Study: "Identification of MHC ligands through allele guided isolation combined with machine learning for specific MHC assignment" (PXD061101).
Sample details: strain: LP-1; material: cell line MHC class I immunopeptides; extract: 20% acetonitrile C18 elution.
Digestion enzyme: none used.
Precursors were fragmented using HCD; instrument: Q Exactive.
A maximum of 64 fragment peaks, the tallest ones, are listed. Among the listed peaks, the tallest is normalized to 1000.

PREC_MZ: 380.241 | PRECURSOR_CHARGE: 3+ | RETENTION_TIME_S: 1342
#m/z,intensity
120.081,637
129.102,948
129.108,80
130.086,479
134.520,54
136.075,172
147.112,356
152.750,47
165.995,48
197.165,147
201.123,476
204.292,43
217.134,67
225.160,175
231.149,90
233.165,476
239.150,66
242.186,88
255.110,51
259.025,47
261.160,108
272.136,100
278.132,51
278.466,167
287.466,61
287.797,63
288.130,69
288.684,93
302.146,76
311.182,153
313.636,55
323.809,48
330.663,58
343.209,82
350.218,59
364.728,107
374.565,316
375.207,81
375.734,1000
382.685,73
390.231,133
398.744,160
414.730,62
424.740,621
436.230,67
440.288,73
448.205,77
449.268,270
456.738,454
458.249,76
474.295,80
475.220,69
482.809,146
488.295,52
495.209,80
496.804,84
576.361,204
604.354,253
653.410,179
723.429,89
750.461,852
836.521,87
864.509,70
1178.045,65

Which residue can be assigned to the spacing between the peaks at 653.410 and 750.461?
The gap comes to 97.051. The residue that fits is proline (P), residue mass 97.053.

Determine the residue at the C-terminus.
K, lysine.

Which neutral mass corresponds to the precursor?
First m/z − 1.00728, then × 3: 1137.701 Da.

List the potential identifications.
KLFPGRPPVK
Posterior probability: 0.99

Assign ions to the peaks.
- 120.081: immonium F
- 129.102: y1-H2O
- 130.086: y1-NH3
- 147.112: y1
- 225.160: b2-NH3
- 233.165: internal LF-CO
- 242.186: b2
- 261.160: internal LF
- 311.182: internal PGR
- 350.218: b6++
- 374.565: parent-NH3+++
- 375.734: y7++
- 390.231: b7-NH3++
- 398.744: b7++
- 440.288: y4
- 449.268: y8++
- 458.249: internal FPGR
- 488.295: b9-NH3++
- 496.804: b9++
- 604.354: internal PGRPPV
- 653.410: y6
- 750.461: y7

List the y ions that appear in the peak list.
y1, y4, y6, y7 and y8.

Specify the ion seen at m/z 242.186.
The ion at m/z 242.186 is b2, corresponding to the first 2 residues (KL), charge 1+.